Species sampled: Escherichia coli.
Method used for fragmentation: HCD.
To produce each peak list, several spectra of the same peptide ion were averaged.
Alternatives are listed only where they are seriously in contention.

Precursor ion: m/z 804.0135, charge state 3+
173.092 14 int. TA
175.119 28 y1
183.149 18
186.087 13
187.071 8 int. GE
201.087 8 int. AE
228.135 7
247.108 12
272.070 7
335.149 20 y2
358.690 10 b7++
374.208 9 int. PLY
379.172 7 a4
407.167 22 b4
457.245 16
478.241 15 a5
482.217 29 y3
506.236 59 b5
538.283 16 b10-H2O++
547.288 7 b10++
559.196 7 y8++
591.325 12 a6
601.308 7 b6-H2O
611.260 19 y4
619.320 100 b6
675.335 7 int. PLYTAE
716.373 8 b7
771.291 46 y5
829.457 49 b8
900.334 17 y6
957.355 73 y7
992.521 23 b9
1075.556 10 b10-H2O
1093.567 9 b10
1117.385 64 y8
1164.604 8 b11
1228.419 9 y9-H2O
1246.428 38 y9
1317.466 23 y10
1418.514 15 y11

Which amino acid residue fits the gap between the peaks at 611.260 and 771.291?
Gap 160.031: cysteine (C) with carbamidomethylation, residue mass 160.031.

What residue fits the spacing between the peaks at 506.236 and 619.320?
That is a gap of 113.084, so it matches leucine or isoleucine (L/I) (residue mass 113.084).

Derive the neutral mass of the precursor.
2409.019 Da [(m/z − 1.00728) × 3].

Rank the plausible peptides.
PGDHVIPLYTAEC(+57.02)GEC(+57.02)EFC(+57.02)R (confident)

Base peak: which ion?
m/z 619.320 = b6; the first 6 residues (PGDHVI), charge 1+.

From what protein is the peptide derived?
S-(hydroxymethyl)glutathione dehydrogenase (frmA, P25437), residues 80 to 99.

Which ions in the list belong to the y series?
y1, y2, y3, y4, y5, y6, y7, y8, y9, y10 and y11.